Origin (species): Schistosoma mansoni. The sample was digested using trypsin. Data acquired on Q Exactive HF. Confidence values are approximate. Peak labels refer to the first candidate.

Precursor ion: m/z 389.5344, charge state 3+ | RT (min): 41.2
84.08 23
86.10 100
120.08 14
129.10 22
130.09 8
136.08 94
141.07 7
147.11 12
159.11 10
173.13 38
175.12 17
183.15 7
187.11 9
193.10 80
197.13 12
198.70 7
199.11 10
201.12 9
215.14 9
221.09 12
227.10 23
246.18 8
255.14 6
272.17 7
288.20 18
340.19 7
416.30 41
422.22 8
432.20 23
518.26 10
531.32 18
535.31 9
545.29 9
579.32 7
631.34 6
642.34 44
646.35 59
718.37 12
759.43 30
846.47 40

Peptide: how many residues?
Length: 10 residues.

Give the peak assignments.
175.12 -> y1 +R; 272.17 -> y2 +P; 432.20 -> y3 +C[Carbamidomethyl]; 545.29 -> y4 +I; 642.34 -> y5 +P; 718.37 -> b7-17; 255.14 -> a3; 340.19 -> internal-PEI; 86.10 -> immonium L/I

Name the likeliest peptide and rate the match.
1. ANPEIPIC[Carbamidomethyl]PR (90%)
Looks chimeric with: GYVSLDDLRK (3+, m/z 389.21): 147.11 -> y1; 221.09 -> b2; 416.30 -> y3; 531.32 -> y4; 646.35 -> y5; 759.43 -> y6; 846.47 -> y7